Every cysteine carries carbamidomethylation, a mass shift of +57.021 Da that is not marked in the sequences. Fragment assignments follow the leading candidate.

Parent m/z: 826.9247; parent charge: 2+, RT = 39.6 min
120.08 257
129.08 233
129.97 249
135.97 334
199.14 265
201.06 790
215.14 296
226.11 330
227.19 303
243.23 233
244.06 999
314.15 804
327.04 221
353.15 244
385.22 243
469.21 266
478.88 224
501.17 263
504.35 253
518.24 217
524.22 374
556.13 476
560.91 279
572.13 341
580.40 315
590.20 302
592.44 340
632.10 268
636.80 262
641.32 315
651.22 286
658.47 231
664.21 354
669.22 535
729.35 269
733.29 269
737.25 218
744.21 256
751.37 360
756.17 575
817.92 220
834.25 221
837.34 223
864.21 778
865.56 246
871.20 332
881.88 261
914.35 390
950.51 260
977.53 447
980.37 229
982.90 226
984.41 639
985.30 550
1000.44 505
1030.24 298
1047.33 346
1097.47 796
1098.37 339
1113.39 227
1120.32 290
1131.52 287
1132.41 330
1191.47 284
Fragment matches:
| m/z | ion |
|---|---|
| 244.06 | y2 +PK |
| 756.17 | y6 |
| 871.20 | y7 +D |
| 984.41 | y8 +L |
| 1097.47 | y9 +L |
| 201.06 | b2 +AE |
| 314.15 | b3 +L |
| 556.13 | b5 +LE |
| 129.08 | y1-H2O |
| 129.97 | y1-NH3 |
| 226.11 | y2-H2O |
| 651.22 | b6-H2O or y5-H2O |
| 669.22 | y5 or b6 |
| 817.92 | p-H2O²⁺ |
| 120.08 | imm(F) |
| 135.97 | imm(Y) |
| 1098.37 | y9 isotope |
Sequence: AELLELLDSYFDPK
Probability correct: 99%
Chemical formula: C77H117N15O25
Mass error: +0.2 ppm
Matched intensity: 37%
Backbone bonds with an ion: 7 of 13
From protein: Maternal protein exuperantia (exu, P28750)
Measured neutral mass: 1651.835 Da

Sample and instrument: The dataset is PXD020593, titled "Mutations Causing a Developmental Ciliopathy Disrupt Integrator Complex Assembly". Species in the dataset: Drosophila melanogaster and Homo sapiens. Sample details: strain: S2. Digested with trypsin. Analysis was carried out on Orbitrap Fusion. Low-resolution MS/MS; allow 0.5 m/z on fragment masses.